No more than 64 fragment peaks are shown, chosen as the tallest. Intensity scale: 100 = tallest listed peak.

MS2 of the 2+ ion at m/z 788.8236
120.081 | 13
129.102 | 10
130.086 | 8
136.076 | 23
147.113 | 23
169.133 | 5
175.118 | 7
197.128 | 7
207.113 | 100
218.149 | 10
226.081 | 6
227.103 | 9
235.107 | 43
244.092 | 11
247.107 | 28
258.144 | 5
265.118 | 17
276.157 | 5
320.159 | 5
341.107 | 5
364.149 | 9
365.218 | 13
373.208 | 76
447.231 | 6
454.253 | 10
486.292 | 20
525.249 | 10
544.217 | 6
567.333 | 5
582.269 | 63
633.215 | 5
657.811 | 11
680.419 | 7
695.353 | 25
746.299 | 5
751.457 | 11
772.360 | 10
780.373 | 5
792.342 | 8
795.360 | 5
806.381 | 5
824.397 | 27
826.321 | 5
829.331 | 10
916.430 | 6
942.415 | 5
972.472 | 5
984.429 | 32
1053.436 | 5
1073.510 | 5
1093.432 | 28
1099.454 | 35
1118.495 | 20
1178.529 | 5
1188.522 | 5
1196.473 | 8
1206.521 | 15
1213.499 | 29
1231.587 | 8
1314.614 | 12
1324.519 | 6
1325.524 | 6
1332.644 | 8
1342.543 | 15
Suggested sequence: SFENN[+0.9840]C[+57.0215]EIGC[+57.0215]FAK
Conf.: 98%
Molecular formula: C66H97N17O24S2
Calculated mass: 1575.6334 Da
Error: -0.5 ppm
From protein: Eukaryotic translation initiation factor 6 (EIF6, P56537)
Protein positions: 6-18
Protein's organism: Homo sapiens
Fragment matches: 207.113 -> a2+ | 582.269 -> y5+ | 235.107 -> b2+ | 1099.454 -> y9+ | 984.429 -> y8+ | 1213.499 -> y10+ | 824.397 -> y7+ | 695.353 -> y6+ | 147.113 -> y1+ | 1342.543 -> y11+ | 120.081 -> immonium F | 365.218 -> y3+ | 244.092 -> int EN | 129.102 -> y1-H2O+ | 525.249 -> y4+ | 218.149 -> y2+ | 364.149 -> b3+ | 130.086 -> y1-NH3+ | 1196.473 -> y10-NH3+ | 1325.524 -> y11-NH3+ | 1324.519 -> y11-H2O+ | 226.081 -> int EN-H2O | 806.381 -> y7-H2O+

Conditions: organism=Homo sapiens. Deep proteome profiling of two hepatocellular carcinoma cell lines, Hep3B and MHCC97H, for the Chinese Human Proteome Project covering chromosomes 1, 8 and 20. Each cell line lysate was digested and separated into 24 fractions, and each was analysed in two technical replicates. Recorded for this sample: run type: fraction series; strain: Hep3B; material: cells; health: hepatocellular carcinoma; method: Q Exactive, data-dependent LC-MS/MS; fraction: fraction 22. The method of fragmentation was HCD.